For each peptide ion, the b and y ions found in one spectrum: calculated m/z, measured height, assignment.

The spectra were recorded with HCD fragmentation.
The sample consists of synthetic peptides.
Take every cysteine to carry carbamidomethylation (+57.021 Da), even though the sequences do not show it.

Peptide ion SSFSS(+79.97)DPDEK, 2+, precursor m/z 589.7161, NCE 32
488.235=100[y4] 276.155=35[y2] 175.071=28[b2] 147.113=16[y1] 502.684=16[y8(2+)] 857.292=13[y7] 603.262=12[y5] 770.260=10[y6]
391.182=6[y3] 322.140=3[b3] 409.172=3[b4]

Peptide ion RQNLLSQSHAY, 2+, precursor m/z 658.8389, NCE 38
927.501=100[b8] 625.378=51[b5] 512.294=47[b4] 840.469=47[b7] 390.177=31[y3] 712.410=29[b6] 532.783=23[b9(2+)] 399.210=21[b3]
182.081=20[y1] 313.193=19[b5(2+)] 356.709=13[b6(2+)] 464.254=12[b8(2+)] 253.118=11[y2] 568.302=10[b10(2+)] 477.209=8[y4] 285.167=7[b2]
420.738=3[b7(2+)] 692.300=3[y6] 1064.560=3[b9]

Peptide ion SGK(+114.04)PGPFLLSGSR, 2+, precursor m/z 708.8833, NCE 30
1030.568=100[y10] 387.199=61[b3] 515.788=11[y10(2+)] 933.515=8[y9] 636.857=7[y11(2+)] 876.494=6[y8] 406.204=3[y4] 519.289=3[y5]
632.373=3[y6] 175.119=2[y1] 438.751=2[y8(2+)] 541.273=2[b5] 319.172=1[y3] 484.251=1[b4]

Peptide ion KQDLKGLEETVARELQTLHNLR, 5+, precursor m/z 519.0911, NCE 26
372.188=100[b3] 660.360=100[y17(3+)] 539.305=67[y4] 603.659=67[y15(3+)] 270.156=33[y4(2+)] 560.644=33[y14(3+)] 647.353=33[b17(3+)]

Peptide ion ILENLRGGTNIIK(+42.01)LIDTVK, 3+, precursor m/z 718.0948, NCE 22
963.555=100[y17(2+)] 591.336=59[b11(2+)] 858.529=57[y7] 732.930=46[b13(2+)] 971.614=42[y8] 688.424=38[y6] 534.793=31[b10(2+)] 789.472=29[b14(2+)]
486.310=24[y8(2+)] 575.340=23[y5] 647.878=23[b12(2+)] 899.033=21[y16(2+)] 1020.097=21[y18(2+)] 462.256=19[y4] 1181.664=19[b11] 227.175=18[b2]
1068.580=15[b10] 429.768=12[y7(2+)] 147.113=9[y1] 846.014=9[b15(2+)] 954.537=9[b9] 1294.748=9[b12] 785.470=8[y14(2+)] 347.229=4[y3]
903.528=4[b16(2+)] 356.218=3[b3] 599.874=3[y10(2+)] 954.052=3[b17(2+)] 842.012=2[y15(2+)]

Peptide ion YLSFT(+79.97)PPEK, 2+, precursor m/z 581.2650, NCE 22
885.375=100[y7] 277.155=39[b2] 886.375=30[b7] 470.261=13[y4] 798.343=9[y6] 998.459=5[y8] 364.187=4[b3] 443.191=3[y7(2+)]
651.275=3[y5] 147.113=1[y1] 499.733=1[y8(2+)]

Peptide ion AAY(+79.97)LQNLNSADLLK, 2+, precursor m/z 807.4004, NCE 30
386.111=100[b3] 987.547=48[y9] 760.420=38[y7] 1115.605=29[y10] 499.195=23[b4] 873.504=23[y8] 1228.690=23[y11] 646.377=13[y6]
627.254=10[b5] 147.113=9[y1] 260.197=9[y2] 373.281=8[y3] 488.308=8[y4] 559.345=7[y5] 854.381=7[b7] 143.081=6[b2]
741.297=4[b6] 1471.719=3[y12]

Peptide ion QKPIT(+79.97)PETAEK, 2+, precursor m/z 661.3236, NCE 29
1065.486=100[y9] 674.336=64[y6] 533.247=61[y9(2+)] 147.113=19[y1] 448.240=8[y4] 276.155=7[y2] 597.294=7[y10(2+)] 855.350=7[y7]
577.283=4[y5] 257.161=3[b2] 588.271=3[b10(2+)] 347.193=2[y3]

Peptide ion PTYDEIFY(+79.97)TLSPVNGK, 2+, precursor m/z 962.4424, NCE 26
514.298=100[y5] 1205.560=90[y10] 601.330=52[y6] 1058.492=46[y9] 719.325=42[b6] 606.241=39[b5] 477.198=37[b4] 815.462=34[y8]
1318.644=33[y11] 318.177=32[y3] 1109.423=28[b8] 714.414=15[y7] 1410.587=12[b11] 1447.687=12[y12] 866.393=10[b7] 199.108=9[b2]
204.134=8[y2]

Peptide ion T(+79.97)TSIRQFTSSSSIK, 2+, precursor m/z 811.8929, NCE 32
721.386=100[y13(2+)] 147.113=48[y1] 260.197=25[y2] 347.229=18[y3] 670.862=15[y12(2+)] 434.261=11[y4] 608.325=11[y6] 709.373=11[y7]
521.293=8[y5] 984.500=6[y9] 627.346=5[y11(2+)] 856.441=5[y8] 570.804=4[y10(2+)] 1140.601=4[y10] 1340.717=2[y12]

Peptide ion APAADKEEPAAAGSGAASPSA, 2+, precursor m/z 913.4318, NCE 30
812.378=100[b8] 274.140=99[y3] 432.209=71[y5] 1051.505=49[b11] 1122.543=45[b12] 1394.655=37[b16] 240.134=34[b3] 697.831=34[b16(2+)]
980.468=34[b10] 662.312=29[b15(2+)] 1014.485=28[y13] 361.172=25[y4] 704.321=25[y9] 169.097=24[b2] 683.336=23[b7] 426.198=21[b5]
311.171=18[b4] 775.358=18[y10] 1179.564=16[b13] 1266.596=16[b14] 554.293=15[b6] 1323.618=15[b15] 1552.724=13[b18] 909.431=12[b9]
590.286=11[b13(2+)] 633.802=11[b14(2+)] 846.395=11[y11] 561.775=10[b12(2+)] 868.908=10[b20(2+)] 177.087=8[y2] 526.256=8[b11(2+)] 560.267=8[y7]
647.299=8[y8] 1465.692=8[b17] 733.350=7[b17(2+)] 776.866=5[b18(2+)] 503.246=4[y6] 877.913=4[y20(2+)] 490.738=3[b10(2+)] 825.392=3[b19(2+)]
1515.692=3[y17] 758.350=2[y17(2+)] 1143.528=2[y14] 1400.665=2[y16] 1586.729=2[y18] 1657.766=2[y19]

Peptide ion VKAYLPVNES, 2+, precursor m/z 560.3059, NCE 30
545.257=100[y5] 575.355=80[b5] 771.476=42[b7] 349.135=31[y3] 336.708=30[b6(2+)] 885.519=29[b8] 106.050=23[y1] 228.171=20[b2]
462.271=13[b4] 658.341=13[y6] 672.408=12[b6] 235.092=11[y2] 443.263=7[b8(2+)] 299.208=6[b3] 507.785=6[b9(2+)] 448.204=4[y4]
1014.562=4[b9] 386.242=3[b7(2+)] 1020.536=2[y9]

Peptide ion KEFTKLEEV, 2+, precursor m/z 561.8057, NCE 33
865.467=100[y7] 994.509=82[y8] 118.086=57[y1] 506.261=46[b4] 617.350=46[y5] 718.398=46[y6] 876.483=43[b7] 258.145=36[b2]
503.266=36[b8(2+)] 634.356=32[b5] 489.255=29[y4] 1005.525=29[b8] 747.440=25[b6] 247.129=21[y2] 405.213=21[b3] 438.745=11[b7(2+)]